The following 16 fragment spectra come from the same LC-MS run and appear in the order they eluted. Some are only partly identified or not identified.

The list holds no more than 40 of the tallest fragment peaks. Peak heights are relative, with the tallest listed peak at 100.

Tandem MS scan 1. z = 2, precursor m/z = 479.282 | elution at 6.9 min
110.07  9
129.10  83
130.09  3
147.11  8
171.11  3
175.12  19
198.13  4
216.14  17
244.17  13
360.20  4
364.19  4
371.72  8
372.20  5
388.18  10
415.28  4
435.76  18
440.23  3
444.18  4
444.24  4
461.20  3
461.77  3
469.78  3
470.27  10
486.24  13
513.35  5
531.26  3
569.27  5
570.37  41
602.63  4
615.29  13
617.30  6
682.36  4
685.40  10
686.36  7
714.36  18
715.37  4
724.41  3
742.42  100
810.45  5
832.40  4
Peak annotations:
175.12  y1
513.35  y4
570.37  y5
685.40  y6
742.42  y7
371.72  y7^2
435.76  y8^2
216.14  b2
388.18  b4
724.41  y7-18
198.13  b2-18
470.27  parent-18^2
Candidates:
1. SKGDGPLKR 0.99
Modified residues: none; Chemical formula: C40H72N14O13

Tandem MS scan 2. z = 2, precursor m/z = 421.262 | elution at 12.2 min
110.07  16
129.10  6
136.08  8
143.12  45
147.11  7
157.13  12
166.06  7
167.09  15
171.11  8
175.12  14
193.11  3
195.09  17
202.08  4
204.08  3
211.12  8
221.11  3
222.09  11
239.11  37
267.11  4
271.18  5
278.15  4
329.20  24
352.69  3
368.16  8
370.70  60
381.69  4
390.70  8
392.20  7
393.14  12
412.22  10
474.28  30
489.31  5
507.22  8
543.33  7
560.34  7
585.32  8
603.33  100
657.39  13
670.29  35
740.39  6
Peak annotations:
147.11  y1
489.31  y5
560.34  y6
657.39  y7
329.20  y7^2
129.10  y1-18
157.13  a2
Candidates:
1. AIPAATAVK 0.90
Modified residues: none; Chemical formula: C38H68N10O11

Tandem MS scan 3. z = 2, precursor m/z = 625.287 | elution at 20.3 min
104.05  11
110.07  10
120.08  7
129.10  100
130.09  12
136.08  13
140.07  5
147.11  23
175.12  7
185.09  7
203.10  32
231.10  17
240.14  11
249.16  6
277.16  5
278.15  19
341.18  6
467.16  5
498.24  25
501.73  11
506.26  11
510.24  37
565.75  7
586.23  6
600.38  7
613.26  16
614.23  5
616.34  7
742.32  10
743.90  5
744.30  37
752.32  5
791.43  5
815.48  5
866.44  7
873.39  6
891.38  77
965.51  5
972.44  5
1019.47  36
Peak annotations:
147.11  y1
278.15  y2
498.24  y4
613.26  y5
744.30  y6
891.38  y7
1019.47  y8
510.24  y8^2
231.10  b2
506.26  b4
129.10  y1-18
130.09  y1-17
501.73  y8-17^2
565.75  y9-18^2
341.18  b3-18
203.10  a2
467.16  internal MDGY
104.05  imm. M
120.08  imm. F
136.08  imm. Y
Candidates:
1. TEKFMDGYMK 0.99
Modified residues: none; Chemical formula: C55H84N12O17S2

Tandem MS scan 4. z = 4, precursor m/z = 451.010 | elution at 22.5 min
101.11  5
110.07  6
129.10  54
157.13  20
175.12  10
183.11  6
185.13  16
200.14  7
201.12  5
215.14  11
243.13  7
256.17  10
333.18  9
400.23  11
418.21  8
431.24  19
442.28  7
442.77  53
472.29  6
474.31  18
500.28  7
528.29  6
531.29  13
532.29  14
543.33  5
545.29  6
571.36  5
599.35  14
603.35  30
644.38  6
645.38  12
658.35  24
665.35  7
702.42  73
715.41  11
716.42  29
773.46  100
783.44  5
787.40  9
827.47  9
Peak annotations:
175.12  y1
400.23  y4
528.29  y5
665.35  y6
333.18  y6^2
431.24  y8^2
545.29  y10^2
500.28  b4
599.35  b5
827.47  b7
472.29  a4
571.36  a5
110.07  imm. H
Candidates:
1. IRETVLDLPVHQPAGR 0.99
Modified residues: none; Chemical formula: C79H133N25O23
Likely co-fragmented peptide: ALALIEGRG [z=2] - b2 185.13, b3 256.17, y4 418.21, y5 531.29, y6 644.38, y7 715.41

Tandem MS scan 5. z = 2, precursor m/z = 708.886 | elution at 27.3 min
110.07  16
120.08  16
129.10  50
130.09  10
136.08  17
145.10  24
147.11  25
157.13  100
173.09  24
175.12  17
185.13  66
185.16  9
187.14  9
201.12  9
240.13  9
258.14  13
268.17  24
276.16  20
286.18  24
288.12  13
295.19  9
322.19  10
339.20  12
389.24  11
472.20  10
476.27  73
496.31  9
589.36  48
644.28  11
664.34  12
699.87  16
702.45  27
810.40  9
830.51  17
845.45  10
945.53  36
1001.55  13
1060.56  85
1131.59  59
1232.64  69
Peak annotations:
147.11  y1
276.16  y2
389.24  y3
476.27  y4
589.36  y5
702.45  y6
830.51  y7
945.53  y8
1060.56  y9
1131.59  y10
1232.64  y11
185.13  b2
286.18  b3
129.10  y1-18
130.09  y1-17
258.14  y2-18
268.17  b3-18
339.20  b4-18
810.40  b8-18
157.13  a2
145.10  internal TA-28
173.09  internal TA
201.12  internal IS
288.12  internal TAD
Candidates:
1. ALTADDQIISIEK 0.99
Modified residues: none; Chemical formula: C61H105N15O23

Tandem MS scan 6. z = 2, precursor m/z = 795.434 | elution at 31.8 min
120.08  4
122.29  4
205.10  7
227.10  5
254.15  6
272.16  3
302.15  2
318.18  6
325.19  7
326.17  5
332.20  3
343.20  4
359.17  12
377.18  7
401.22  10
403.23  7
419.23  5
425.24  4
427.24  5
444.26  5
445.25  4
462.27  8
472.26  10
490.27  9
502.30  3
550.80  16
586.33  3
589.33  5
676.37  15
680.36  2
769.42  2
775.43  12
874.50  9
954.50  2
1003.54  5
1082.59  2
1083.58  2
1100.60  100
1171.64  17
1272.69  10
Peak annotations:
332.20  y3
403.23  y4
502.30  y5
589.33  y6
676.37  y7
775.43  y8
874.50  y9
1003.54  y10
1100.60  y11
550.80  y11^2
1171.64  y12
586.33  y12^2
1272.69  y13
205.10  b2
318.18  b3
419.23  b4
490.27  b5
1082.59  y11-18
1083.58  y11-17
401.22  b4-18
472.26  b5-18
462.27  a5
227.10  internal PE
254.15  internal GLT-18
272.16  internal GLT
326.17  internal PEV
343.20  internal GLTA
425.24  internal PEVV
120.08  imm. F
Candidates:
1. FGLTAPEVVSSVAGQK 0.99
Modified residues: none; Chemical formula: C71H116N18O23

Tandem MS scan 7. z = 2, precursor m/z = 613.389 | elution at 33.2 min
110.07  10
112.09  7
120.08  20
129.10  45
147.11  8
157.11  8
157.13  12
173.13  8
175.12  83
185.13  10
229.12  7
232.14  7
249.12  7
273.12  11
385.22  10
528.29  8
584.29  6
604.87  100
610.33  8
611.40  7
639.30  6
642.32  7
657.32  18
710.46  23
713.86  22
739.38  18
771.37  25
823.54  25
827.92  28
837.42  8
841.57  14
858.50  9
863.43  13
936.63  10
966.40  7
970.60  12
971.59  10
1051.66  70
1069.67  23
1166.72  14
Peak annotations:
175.12  y1
841.57  y7
970.60  y8
1069.67  y9
385.22  b3
710.46  b6
823.54  b7
936.63  b8
1051.66  b9
157.11  y1-18
273.12  y2-17
604.87  parent-17^2
229.12  internal VE
112.09  imm. R-17
Candidates:
1. RVELLVLIDR 0.99
Modified residues: none; Chemical formula: C55H100N16O15

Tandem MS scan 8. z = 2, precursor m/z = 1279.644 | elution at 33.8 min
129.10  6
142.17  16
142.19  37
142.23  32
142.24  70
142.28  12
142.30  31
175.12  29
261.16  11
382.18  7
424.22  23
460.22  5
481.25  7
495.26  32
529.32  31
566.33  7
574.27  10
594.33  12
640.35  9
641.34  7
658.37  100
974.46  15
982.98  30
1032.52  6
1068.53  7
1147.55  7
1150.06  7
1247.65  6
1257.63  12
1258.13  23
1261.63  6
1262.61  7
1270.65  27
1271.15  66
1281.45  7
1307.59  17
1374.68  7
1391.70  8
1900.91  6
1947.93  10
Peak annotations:
175.12  y1
529.32  y4
658.37  y5
1391.70  y12
982.98  y17^2
1032.52  y18^2
261.16  b2
424.22  b3
495.26  b4
594.33  b5
1900.91  b17
640.35  y5-18
641.34  y5-17
1374.68  y12-17
1947.93  y17-17
974.46  y17-17^2
1270.65  parent-18^2
382.18  internal FYA
460.22  internal PSFQ
481.25  internal FYAV
574.27  internal PSFQN
1271.15  parent-18^2 M+1
Candidates:
1. LFYAVPSFQNPSGITYDEPTRR 0.90
Modified residues: none; Chemical formula: C117H172N30O35

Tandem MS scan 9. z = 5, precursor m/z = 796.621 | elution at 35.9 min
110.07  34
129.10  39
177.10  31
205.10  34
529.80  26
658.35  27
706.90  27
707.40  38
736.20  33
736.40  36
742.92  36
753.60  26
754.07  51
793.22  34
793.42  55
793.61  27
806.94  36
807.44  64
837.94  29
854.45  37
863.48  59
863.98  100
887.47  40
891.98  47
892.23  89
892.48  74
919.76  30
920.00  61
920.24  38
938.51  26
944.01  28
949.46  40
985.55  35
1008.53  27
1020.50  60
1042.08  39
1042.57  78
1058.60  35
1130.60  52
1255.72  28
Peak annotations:
854.45  y8
793.22  parent-17^5
110.07  imm. H
793.42  parent-17^5 M+1
793.61  parent-17^5 M+2
Candidates:
1. DTSPEKLQERLEALQKHLEEQGAPLHFSIVHDAGR 0.60

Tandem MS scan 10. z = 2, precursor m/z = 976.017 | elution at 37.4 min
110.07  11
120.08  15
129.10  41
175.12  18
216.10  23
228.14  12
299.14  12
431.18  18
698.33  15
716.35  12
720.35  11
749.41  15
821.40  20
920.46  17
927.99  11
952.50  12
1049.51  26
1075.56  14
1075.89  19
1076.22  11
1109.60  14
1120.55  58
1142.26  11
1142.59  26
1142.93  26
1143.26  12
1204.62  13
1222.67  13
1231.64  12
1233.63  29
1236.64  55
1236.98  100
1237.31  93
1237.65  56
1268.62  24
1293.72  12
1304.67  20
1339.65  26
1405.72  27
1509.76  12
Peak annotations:
175.12  y1
749.41  y6
1268.62  y10
1339.65  y11
1509.76  y13
120.08  imm. F
Candidates:
1. LKEAGLAFEQDGALWFR 0.85
Modified residues: none; Chemical formula: C91H135N23O25

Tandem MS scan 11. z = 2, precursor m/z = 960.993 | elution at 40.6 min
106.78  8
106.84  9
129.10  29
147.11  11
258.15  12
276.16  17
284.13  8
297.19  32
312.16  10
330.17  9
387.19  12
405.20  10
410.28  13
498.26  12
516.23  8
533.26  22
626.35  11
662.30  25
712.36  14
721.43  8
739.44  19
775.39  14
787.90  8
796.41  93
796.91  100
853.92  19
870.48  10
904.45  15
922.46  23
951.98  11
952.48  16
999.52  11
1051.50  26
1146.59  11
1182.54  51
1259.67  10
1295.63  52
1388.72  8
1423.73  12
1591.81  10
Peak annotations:
147.11  y1
276.16  y2
405.20  y3
533.26  y4
662.30  y5
775.39  y6
922.46  y7
1051.50  y8
1182.54  y9
1295.63  y10
1423.73  y11
712.36  y11^2
1591.81  y13
796.41  y13^2
853.92  y14^2
904.45  y15^2
330.17  b3
498.26  b5
626.35  b6
739.44  b7
870.48  b8
999.52  b9
1146.59  b10
1259.67  b11
1388.72  b12
129.10  y1-18
258.15  y2-18
516.23  y4-17
787.90  y13-17^2
312.16  b3-18
721.43  b7-18
951.98  parent-18^2
952.48  parent-17^2
284.13  internal DPA
297.19  internal PAK
410.28  internal PAKL
796.91  y13^2 M+1
Candidates:
1. ITDPAKLMEFIEQEEK 0.99
Modified residues: none; Chemical formula: C85H137N19O29S

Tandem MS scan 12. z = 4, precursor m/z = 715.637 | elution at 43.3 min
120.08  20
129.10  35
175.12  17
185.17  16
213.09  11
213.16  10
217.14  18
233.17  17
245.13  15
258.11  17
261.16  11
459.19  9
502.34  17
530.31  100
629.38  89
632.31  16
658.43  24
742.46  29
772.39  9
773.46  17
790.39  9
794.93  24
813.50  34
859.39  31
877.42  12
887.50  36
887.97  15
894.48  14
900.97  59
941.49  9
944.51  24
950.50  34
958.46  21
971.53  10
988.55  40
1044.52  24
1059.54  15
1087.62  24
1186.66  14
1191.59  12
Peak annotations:
175.12  y1
530.31  y5
629.38  y6
742.46  y7
813.50  y8
794.93  b14^2
900.97  b16^2
950.50  b17^2
1059.54  b19^2
941.49  b17-18^2
185.17  internal LV-28
213.09  internal PD
213.16  internal LV
120.08  imm. F
Candidates:
1. IKEGWLDFDKAIATPDVM[Oxidation]ALVGQIGR 0.90
Modified residues: oxidation on M18; Chemical formula: C129H207N33O38S
Likely co-fragmented peptide: MLVDDLGDVVVTNDGVTILR [z=3] - b2 245.13, y4 502.34, y6 658.43, y7 773.46, b8 859.39, y8 887.50, b9 958.46, y9 988.55, y10 1087.62

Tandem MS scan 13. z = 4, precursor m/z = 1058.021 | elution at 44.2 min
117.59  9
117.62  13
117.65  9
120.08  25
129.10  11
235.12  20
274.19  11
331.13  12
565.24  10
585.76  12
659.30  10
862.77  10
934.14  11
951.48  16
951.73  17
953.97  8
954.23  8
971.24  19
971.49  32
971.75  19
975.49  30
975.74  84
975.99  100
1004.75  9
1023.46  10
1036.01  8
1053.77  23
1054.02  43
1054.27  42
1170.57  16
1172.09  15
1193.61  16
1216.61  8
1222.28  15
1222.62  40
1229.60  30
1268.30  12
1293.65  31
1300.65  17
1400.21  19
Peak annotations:
1172.09  y21^2
1229.60  y22^2
1293.65  y23^2
862.77  y23^3
1400.21  y25^2
971.49  y26^3
1222.28  y33^3
331.13  b3
565.24  b5
1023.46  b10
585.76  b11^2
659.30  b12^2
975.49  y18-17^2
1053.77  parent-17^4
120.08  imm. F
1054.02  parent-17^4 M+1
1054.27  parent-17^4 M+2
1222.62  y33^3 M+1
Candidates:
1. TNDPHSATAQFFINVKDNDFLNFRAPAGQGWGYAVFGR 0.60

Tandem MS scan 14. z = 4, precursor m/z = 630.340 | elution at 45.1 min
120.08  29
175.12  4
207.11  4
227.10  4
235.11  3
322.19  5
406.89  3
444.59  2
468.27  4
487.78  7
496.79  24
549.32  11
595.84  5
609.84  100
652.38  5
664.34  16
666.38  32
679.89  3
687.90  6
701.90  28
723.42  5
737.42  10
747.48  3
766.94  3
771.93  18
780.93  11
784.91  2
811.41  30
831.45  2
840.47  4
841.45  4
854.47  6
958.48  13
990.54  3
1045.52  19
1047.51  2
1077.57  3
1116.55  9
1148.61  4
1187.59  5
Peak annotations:
175.12  y1
322.19  y2
549.32  y4
664.34  y5
811.41  y6
958.48  y7
1045.52  y8
1116.55  y9
1187.59  y10
496.79  b9^2
609.84  b11^2
406.89  b11^3
666.38  b12^2
444.59  b12^3
701.90  b13^2
468.27  b13^3
737.42  b14^2
780.93  b15^2
854.47  b16^2
487.78  b9-18^2
771.93  b15-18^2
207.11  internal SF-28
227.10  internal PE
235.11  internal SF
120.08  imm. F
Candidates:
1. RLRPSSPPTPEIAASFFDNLFR 0.99
Modified residues: none; Chemical formula: C115H176N32O32

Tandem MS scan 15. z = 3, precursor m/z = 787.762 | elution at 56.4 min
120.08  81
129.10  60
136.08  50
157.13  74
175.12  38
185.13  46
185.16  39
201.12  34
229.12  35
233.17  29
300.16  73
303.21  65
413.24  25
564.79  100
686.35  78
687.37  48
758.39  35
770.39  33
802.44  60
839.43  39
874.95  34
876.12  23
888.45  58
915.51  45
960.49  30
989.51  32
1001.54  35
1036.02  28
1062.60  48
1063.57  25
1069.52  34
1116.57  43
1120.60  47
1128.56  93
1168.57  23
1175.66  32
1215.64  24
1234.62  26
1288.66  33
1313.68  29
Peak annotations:
802.44  y7
915.51  y8
1062.60  y9
1175.66  y10
1069.52  b11-18
1168.57  b12-18
129.10  a2
300.16  internal EGL
120.08  imm. F
Candidates:
1. VGDLSTNIAESVIFIEEGLNIK 0.60

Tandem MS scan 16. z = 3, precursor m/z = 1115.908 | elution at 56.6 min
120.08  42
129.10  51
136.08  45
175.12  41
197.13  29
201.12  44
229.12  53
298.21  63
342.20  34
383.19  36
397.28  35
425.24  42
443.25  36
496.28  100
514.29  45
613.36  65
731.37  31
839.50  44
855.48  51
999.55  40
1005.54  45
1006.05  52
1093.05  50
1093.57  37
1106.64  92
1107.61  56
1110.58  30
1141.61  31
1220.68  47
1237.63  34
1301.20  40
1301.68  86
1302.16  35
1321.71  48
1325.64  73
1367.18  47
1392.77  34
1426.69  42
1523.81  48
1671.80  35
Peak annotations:
175.12  y1
1106.64  y10
1220.68  y11
1321.71  y12
1392.77  y13
1523.81  y14
1005.54  y18^2
1237.63  y22^2
1367.18  y24^2
229.12  b2
342.20  b3
443.25  b4
514.29  b5
613.36  b6
425.24  b4-18
496.28  b5-18
201.12  a2
197.13  internal PV
136.08  imm. Y
Candidates:
1. DILTAVMQYADDPLYIMATNPVDVLTHVAR 0.90
Modified residues: none; Chemical formula: C149H237N37O46S2
Likely co-fragmented peptide: ALIVYGSTTGNTEYTAETIAR [z=2] - b3 298.21, b4 397.28, y12 1325.64, y13 1426.69

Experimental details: Species in the dataset: Nitratidesulfovibrio vulgaris str. Hildenborough and Methanococcus maripaludis S2. Experimental condition: material: whole cells; medium: CCMA medium, anaerobic, 37 °C; time: stationary phase. The protease here was trypsin. How were the spectra acquired? On Orbitrap Exploris 480, using HCD.